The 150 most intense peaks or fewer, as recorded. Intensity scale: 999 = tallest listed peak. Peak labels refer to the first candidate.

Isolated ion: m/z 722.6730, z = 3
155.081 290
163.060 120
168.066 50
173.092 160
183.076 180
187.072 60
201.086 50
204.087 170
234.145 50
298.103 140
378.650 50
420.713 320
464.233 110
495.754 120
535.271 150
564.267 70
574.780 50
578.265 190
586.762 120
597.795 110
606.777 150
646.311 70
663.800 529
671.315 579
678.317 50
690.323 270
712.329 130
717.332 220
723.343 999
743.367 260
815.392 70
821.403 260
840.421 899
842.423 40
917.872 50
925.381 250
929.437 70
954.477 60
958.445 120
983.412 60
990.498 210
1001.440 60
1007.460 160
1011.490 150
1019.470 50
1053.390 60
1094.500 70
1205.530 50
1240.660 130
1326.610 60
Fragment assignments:
840.421: y10
671.315: y25^3
663.800: b17^2
420.713: y10^2
155.081: b2
690.323: y26^3
743.367: y9
578.265: b15^2
606.777: b16^2
1011.490: y12
712.329: b18^2
646.311: y8
815.392: y20^2
929.437: y23^2
954.477: y11
1001.440: b14-17
1326.610: b17
234.145: y2
574.780: y13^2
Match: PGPGGGNGGPVGGGHGNPPGGGGPSSK, probability 0.90
Chemical formula: C89H136N32O32; Calculated monoisotopic mass: 2164.9998 Da; Precursor mass error: -1.2 ppm; Bonds covered: 11 of 26; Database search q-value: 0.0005; Source protein: Potassium voltage-gated channel, shaker-related subfamily, beta member 3 (Kcnab3, Q8VD73); Protein positions: 26-52; Organism: Mus musculus; Neutral mass: 2164.997 Da; Residues whose order the peaks leave open: P3-G4, G5-N7, G8-G14, G20-S25, S26-K27

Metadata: Species sampled: Mus musculus. The proteins had been digested by trypsin. MS/MS acquired on Q Exactive.